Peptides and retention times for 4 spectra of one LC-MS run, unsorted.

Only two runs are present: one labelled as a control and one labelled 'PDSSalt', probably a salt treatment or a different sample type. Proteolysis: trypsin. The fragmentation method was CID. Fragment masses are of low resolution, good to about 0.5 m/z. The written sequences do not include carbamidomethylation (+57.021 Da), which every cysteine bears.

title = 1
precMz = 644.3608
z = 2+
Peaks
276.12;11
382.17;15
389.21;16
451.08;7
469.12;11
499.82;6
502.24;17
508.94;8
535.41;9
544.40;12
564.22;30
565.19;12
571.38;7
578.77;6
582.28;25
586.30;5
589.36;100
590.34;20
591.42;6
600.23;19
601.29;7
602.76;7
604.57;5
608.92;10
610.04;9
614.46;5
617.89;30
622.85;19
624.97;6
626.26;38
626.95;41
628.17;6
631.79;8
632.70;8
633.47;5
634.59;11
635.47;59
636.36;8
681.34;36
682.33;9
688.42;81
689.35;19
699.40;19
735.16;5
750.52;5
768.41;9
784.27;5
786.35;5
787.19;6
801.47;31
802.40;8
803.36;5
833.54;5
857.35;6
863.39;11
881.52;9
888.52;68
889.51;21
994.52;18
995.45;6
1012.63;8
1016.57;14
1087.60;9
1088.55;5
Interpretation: EAAQSLVSLIEK (0.99)
Peak labels: 276.12 [y2], 389.21 [y3], 502.24 [y4], 589.36 [y5], 688.42 [y6], 801.47 [y7], 888.52 [y8], 1016.57 [y9], 508.94 [y9++], 1087.60 [y10], 544.40 [y10++], 600.23 [b6], 699.40 [b7], 786.35 [b8], 1012.63 [b10], 499.82 [y9-H2O++], 535.41 [y10-H2O++], 382.17 [b4-H2O], 469.12 [b5-H2O], 582.28 [b6-H2O], 681.34 [b7-H2O], 768.41 [b8-H2O], 881.52 [b9-H2O], 994.52 [b10-H2O], 635.47 [parent-H2O++], 590.34 [y5 iso1], 601.29 [b6 iso1], 689.35 [y6 iso1], 802.40 [y7 iso1], 889.51 [y8 iso1], 1088.55 [y10 iso1]
Recorded at 62.3 min

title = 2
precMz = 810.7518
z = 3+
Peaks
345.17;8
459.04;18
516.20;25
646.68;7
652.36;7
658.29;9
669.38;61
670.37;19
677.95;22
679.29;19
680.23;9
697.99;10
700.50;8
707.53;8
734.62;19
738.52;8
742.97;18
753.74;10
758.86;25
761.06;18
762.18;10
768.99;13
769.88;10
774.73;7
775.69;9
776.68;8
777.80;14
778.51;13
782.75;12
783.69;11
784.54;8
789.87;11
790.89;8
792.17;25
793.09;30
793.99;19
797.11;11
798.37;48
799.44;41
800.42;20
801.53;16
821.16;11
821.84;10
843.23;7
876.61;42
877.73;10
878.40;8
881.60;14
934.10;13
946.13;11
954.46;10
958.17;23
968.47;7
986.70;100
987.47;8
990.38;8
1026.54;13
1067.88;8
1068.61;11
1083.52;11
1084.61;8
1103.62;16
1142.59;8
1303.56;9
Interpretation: (-17.03)-QALYGYDPVLTEADLEPNIVVK (0.99)
Peak labels: 345.17 [y3], 669.38 [y6], 798.37 [y7], 1026.54 [y9], 876.61 [y16++], 958.17 [y17++], 986.70 [y18++], 1067.88 [y19++], 459.04 [b4], 516.20 [b5], 679.29 [b6], 990.38 [b9], 1103.62 [b10], 881.60 [b16++], 1142.59 [b21++], 652.36 [y6-NH3], 658.29 [b12-H2O++], 670.37 [y6 iso1], 680.23 [b6 iso1]
Recorded at 92.4 min

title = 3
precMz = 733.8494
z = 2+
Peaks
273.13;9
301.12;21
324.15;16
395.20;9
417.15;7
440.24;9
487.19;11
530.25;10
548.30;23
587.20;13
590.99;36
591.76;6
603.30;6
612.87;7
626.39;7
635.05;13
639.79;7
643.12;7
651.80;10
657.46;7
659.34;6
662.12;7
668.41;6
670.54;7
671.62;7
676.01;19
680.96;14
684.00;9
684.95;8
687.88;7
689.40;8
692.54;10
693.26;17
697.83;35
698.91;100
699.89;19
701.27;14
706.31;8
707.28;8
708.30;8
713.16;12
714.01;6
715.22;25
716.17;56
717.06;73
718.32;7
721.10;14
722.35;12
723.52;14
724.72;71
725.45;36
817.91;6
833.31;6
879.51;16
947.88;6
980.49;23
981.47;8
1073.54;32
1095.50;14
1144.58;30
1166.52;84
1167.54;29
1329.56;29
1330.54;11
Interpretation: HYADTYGEELLR (0.99)
Peak labels: 530.25 [y4], 659.34 [y5], 879.51 [y7], 440.24 [y7++], 980.49 [y8], 1095.50 [y9], 548.30 [y9++], 1166.52 [y10], 1329.56 [y11], 301.12 [b2], 487.19 [b4], 273.13 [a2], 724.72 [parent-H2O++], 981.47 [y8 iso1], 1167.54 [y10 iso1], 1330.54 [y11 iso1]
Recorded at 44.0 min

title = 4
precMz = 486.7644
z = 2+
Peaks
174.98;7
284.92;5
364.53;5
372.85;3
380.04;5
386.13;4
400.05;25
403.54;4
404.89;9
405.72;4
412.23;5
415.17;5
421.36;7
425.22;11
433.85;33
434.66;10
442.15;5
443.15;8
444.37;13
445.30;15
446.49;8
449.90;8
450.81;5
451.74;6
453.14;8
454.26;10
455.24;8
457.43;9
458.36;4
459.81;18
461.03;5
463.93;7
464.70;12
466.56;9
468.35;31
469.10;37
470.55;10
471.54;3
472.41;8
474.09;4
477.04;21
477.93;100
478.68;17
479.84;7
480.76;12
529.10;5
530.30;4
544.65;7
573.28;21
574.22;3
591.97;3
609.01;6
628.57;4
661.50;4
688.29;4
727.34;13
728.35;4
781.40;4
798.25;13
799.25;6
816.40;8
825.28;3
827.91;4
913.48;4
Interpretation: RQDEVVAR (0.99)
Peak labels: 174.98 [y1], 444.37 [y4], 573.28 [y5], 688.29 [y6], 816.40 [y7], 400.05 [b3], 529.10 [b4], 727.34 [b6], 798.25 [b7], 781.40 [b7-NH3], 477.93 [parent-H2O++], 574.22 [y5 iso1], 728.35 [b6 iso1]
Recorded at 11.5 min